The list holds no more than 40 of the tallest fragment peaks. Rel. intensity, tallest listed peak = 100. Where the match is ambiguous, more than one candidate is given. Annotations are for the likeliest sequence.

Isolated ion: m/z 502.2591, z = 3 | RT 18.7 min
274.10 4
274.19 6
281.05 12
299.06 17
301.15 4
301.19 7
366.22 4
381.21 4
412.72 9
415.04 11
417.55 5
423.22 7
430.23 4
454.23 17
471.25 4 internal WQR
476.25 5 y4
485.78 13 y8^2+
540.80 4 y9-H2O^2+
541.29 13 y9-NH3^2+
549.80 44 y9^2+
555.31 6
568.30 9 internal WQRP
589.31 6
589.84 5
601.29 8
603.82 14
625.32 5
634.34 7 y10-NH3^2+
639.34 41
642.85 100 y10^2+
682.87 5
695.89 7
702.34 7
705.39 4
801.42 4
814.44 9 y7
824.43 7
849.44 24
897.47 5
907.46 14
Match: GYWQRPQLTAER [probable, 90%]
Modifications: none; Molecular formula: C67H101N21O19; Theoretical neutral mass: 1503.7583 Da; Share of listed intensity explained: 43%; Bonds covered: 5 of 11; Protein: Non-ribosomal peptide synthetase/polyketide synthase (MXAN_3779, Q1D5W2); Taxon: Myxococcus xanthus; Observed mass: 1503.755 Da; Order not shown by the fragments: G1-Y2, P6-L8, T9-R12

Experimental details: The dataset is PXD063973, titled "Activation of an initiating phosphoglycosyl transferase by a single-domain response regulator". Sample: Myxococcus xanthus DK 1622. Conditions of this sample: strain: DK1622 background; material: cells. Digestion enzyme: trypsin. Fragmentation was carried out by HCD, with Orbitrap Exploris 480 as the instrument.